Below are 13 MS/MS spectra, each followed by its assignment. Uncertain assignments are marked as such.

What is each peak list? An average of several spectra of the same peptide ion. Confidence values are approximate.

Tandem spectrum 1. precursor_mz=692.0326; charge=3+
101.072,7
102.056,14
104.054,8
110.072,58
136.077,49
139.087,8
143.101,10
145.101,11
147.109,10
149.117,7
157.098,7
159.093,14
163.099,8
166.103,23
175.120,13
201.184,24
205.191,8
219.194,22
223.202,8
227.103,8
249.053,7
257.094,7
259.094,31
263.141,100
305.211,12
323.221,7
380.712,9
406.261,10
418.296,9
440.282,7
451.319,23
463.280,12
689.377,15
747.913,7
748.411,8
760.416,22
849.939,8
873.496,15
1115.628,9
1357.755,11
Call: (+304.21)-TGPEAILELEHM(+15.99)GLPF
Confidence in the match: almost certain
Annotated peaks: 263.141 y2, 406.261 b1, 463.280 b2, 689.377 b4, 760.416 b5, 873.496 b6, 1115.628 b8, 1357.755 b10, 747.913 b11^2, 849.939 b13^2, 227.103 PE internal, 102.056 immonium E, 104.054 immonium M, 110.072 immonium H, 305.211 whole tag, 748.411 b11^2 iso1

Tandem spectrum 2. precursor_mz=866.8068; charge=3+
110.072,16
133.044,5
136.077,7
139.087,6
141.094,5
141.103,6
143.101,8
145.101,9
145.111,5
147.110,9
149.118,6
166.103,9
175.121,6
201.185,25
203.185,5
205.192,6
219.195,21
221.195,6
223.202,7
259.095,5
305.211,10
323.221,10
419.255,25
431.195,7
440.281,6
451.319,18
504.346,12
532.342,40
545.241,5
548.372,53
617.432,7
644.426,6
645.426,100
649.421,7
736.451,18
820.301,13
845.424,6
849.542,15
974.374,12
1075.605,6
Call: (+304.21)-NIIPGFENC(+57.02)DATILSTPK(+304.21)
Confidence in the match: almost certain
Annotated peaks: 451.319 y1, 548.372 y2, 649.421 y3, 736.451 y4, 849.542 y5, 419.255 b1, 532.342 b2, 645.426 b3, 1075.605 b7, 504.346 a2, 617.432 a3, 431.195 PGFE internal, 545.241 PGFEN internal, 133.044 immonium C(cam), 305.211 whole tag

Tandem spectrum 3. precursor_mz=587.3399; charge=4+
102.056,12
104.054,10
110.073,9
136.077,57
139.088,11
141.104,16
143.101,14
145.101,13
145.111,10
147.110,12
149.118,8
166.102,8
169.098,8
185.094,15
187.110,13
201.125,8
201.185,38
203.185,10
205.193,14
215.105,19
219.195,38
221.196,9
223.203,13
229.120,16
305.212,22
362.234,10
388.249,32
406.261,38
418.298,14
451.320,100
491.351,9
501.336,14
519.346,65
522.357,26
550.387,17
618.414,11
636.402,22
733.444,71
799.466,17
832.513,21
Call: (+304.21)-TIVDVLDATTTLYNAK(+304.21)
Confidence in the match: almost certain
Annotated peaks: 451.320 y1, 522.357 y2, 636.402 y3, 799.466 y4, 406.261 b1, 519.346 b2, 618.414 b3, 733.444 b4, 832.513 b5, 501.336 b2-18, 491.351 a2, 187.110 VD-28 internal, 201.125 LD-28 internal, 215.105 VD internal, 229.120 LD internal, 136.077 immonium Y, 305.212 whole tag

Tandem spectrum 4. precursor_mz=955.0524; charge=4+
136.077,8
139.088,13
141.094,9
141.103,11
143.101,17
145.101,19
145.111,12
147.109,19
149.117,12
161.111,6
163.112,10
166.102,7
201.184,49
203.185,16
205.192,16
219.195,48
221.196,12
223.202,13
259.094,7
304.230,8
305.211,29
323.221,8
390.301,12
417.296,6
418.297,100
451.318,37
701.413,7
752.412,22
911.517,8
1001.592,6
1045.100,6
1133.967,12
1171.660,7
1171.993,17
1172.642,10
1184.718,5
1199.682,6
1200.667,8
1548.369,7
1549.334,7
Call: (+304.21)-LPADDK(+304.21)TAIESALTALETALK(+304.21)GEDK(+304.21)
Confidence in the match: about even
Annotated peaks: 451.318 y1, 752.412 y4, 1184.718 y5, 1133.967 y24^3, 418.297 b1, 701.413 b4, 390.301 a1, 305.211 whole tag

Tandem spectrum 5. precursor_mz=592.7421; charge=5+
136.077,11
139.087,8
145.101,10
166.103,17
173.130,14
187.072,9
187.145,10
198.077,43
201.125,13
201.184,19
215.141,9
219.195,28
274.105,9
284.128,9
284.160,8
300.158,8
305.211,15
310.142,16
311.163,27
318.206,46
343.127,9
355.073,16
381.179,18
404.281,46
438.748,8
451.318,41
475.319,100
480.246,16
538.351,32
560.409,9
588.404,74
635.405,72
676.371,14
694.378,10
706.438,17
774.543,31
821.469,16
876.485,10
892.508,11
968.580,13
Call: (+304.21)-VALPPDAVLTVTLSDASLADAPSK(+304.21)
Confidence in the match: highly likely
Annotated peaks: 451.318 y1, 538.351 y2, 635.405 y3, 318.206 y3^2, 706.438 y4, 821.469 y5, 892.508 y6, 404.281 b1, 475.319 b2, 588.404 b3, 968.580 b7, 560.409 a3, 173.130 TV-28 internal, 187.072 DA internal, 187.145 LT-28 internal, 201.125 TV internal, 215.141 LT internal, 274.105 SDA internal, 284.128 PDA internal, 300.158 LAD internal, 310.142 PPD internal, 381.179 PPDA internal, 480.246 PPDAV internal, 305.211 whole tag

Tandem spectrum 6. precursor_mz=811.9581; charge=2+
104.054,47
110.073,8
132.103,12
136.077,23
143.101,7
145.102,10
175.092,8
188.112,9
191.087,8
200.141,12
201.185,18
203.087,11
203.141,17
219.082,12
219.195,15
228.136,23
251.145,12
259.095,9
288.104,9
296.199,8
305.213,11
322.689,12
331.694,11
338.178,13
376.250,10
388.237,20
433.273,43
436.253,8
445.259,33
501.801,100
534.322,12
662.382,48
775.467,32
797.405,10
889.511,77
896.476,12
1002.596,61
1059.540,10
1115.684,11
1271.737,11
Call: (+304.21)-QTQINLLSSMAI
Confidence in the match: almost certain
Annotated peaks: 132.103 y1, 203.141 y2, 433.273 b1, 534.322 b2, 662.382 b3, 775.467 b4, 889.511 b5, 1002.596 b6, 1115.684 b7, 1271.737 b9-18, 175.092 MA-28 internal, 191.087 SM-28 internal, 200.141 IN-28 internal, 203.087 MA internal, 219.082 SM internal, 228.136 IN internal, 104.054 immonium M, 305.213 whole tag

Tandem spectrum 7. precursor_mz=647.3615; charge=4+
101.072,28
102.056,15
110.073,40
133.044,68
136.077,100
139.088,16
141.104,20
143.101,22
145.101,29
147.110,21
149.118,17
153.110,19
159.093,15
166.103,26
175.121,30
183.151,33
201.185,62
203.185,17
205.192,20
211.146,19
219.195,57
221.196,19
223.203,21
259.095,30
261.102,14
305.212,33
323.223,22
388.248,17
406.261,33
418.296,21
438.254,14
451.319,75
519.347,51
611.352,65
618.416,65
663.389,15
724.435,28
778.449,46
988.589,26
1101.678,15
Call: (+304.21)-TIVC(+57.02)PLIQNDGAYLLC(+57.02)K(+304.21)
Confidence in the match: almost certain
Annotated peaks: 451.319 y1, 611.352 y2, 724.435 y3, 406.261 b1, 519.347 b2, 618.416 b3, 778.449 b4, 988.589 b6, 1101.678 b7, 101.072 immonium Q, 133.044 immonium C(cam), 136.077 immonium Y, 305.212 whole tag

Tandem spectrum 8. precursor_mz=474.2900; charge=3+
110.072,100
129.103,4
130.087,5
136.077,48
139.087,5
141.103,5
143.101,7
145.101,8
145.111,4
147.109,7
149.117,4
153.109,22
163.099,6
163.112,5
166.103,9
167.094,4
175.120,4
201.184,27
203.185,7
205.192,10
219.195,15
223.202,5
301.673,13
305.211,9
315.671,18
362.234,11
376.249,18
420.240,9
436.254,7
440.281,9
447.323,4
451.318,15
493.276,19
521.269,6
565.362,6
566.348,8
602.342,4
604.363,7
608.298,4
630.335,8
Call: (+304.21)-MGHLLNK(+304.21)
Confidence in the match: almost certain
Annotated peaks: 451.318 y1, 565.362 y2, 436.254 b1, 493.276 b2, 630.335 b3, 315.671 b3^2, 602.342 a3, 110.072 immonium H, 305.211 whole tag

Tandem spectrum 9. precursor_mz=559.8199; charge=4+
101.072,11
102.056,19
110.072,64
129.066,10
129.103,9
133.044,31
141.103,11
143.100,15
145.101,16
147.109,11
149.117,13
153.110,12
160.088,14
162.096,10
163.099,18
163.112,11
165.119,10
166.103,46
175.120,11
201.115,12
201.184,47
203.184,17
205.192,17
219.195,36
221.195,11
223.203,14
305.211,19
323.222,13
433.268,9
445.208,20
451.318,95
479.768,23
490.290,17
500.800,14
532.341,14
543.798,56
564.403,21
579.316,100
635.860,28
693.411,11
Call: (+304.21)-TTVSHQQALLEC(+57.02)LK(+304.21)
Confidence in the match: almost certain
Annotated peaks: 451.318 y1, 564.403 y2, 693.411 b4, 479.768 b6^2, 543.798 b7^2, 579.316 b8^2, 635.860 b9^2, 101.072 immonium Q, 102.056 immonium E, 110.072 immonium H, 133.044 immonium C(cam), 305.211 whole tag

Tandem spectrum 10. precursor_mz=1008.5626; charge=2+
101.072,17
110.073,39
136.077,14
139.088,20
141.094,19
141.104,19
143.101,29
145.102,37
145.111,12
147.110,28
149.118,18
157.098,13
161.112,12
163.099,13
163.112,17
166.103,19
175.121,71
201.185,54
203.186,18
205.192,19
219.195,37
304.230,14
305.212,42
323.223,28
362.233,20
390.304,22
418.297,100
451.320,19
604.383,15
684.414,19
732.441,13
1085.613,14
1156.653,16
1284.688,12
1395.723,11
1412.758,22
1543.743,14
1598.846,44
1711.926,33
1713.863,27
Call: (+304.21)-IWQQATAQTPALLDR
Confidence in the match: almost certain
Annotated peaks: 175.121 y1, 684.414 y6, 1085.613 y10, 1156.653 y11, 1284.688 y12, 1412.758 y13, 1598.846 y14, 418.297 b1, 604.383 b2, 732.441 b3, 1395.723 y13-17, 390.304 a1, 101.072 immonium Q, 305.212 whole tag

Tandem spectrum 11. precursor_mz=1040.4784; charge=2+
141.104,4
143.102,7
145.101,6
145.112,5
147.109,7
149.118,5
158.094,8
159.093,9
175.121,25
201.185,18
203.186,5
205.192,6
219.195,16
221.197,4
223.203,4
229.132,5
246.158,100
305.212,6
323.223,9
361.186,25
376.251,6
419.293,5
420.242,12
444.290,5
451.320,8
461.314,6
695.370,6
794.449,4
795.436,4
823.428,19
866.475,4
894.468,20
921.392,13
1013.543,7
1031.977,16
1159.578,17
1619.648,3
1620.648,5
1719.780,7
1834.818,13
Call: (+304.21)-RGFEYSDC(+57.02)WVDDAR
Confidence in the match: highly likely
Annotated peaks: 175.121 y1, 246.158 y2, 361.186 y3, 921.392 y7, 1619.648 y13, 461.314 b1, 794.449 b4, 1159.578 b7, 1719.780 b11, 1834.818 b12, 158.094 y1-17, 229.132 y2-17, 1031.977 prec-17^2, 159.093 immonium W, 305.212 whole tag, 1620.648 y13 iso1

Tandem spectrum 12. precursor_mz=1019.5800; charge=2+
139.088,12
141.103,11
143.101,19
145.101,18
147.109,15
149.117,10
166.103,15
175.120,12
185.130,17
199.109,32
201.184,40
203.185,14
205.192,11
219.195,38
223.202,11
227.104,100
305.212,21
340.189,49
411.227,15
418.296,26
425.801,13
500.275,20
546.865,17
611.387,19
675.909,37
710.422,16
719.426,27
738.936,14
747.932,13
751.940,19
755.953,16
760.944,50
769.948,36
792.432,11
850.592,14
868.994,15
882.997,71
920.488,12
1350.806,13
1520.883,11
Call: (+304.21)-LK(+304.21)IEEESTPEIAA
Confidence in the match: almost certain
Annotated peaks: 500.275 y5, 418.296 b1, 850.592 b2, 1350.806 b6, 675.909 b6^2, 719.426 b7^2, 769.948 b8^2, 882.997 b10^2, 710.422 b7-18^2, 1520.883 b8-18, 760.944 b8-18^2, 340.189 PEI internal, 411.227 PEIA internal, 305.212 whole tag

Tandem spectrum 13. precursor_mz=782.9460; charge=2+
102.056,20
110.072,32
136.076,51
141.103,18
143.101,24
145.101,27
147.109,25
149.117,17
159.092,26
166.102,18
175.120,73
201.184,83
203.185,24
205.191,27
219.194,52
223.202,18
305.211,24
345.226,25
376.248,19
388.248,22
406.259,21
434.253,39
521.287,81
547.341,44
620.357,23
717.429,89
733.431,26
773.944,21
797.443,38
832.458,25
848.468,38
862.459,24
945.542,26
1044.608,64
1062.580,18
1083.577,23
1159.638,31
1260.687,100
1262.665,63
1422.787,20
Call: (+304.21)-TDVLDLTINTR
Confidence in the match: almost certain
Annotated peaks: 175.120 y1, 717.429 y6, 832.458 y7, 945.542 y8, 1044.608 y9, 1159.638 y10, 406.259 b1, 521.287 b2, 620.357 b3, 733.431 b4, 848.468 b5, 1062.580 b7, 773.944 prec-18^2, 305.211 whole tag

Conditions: Sample from Escherichia coli. Dissociation method: HCD.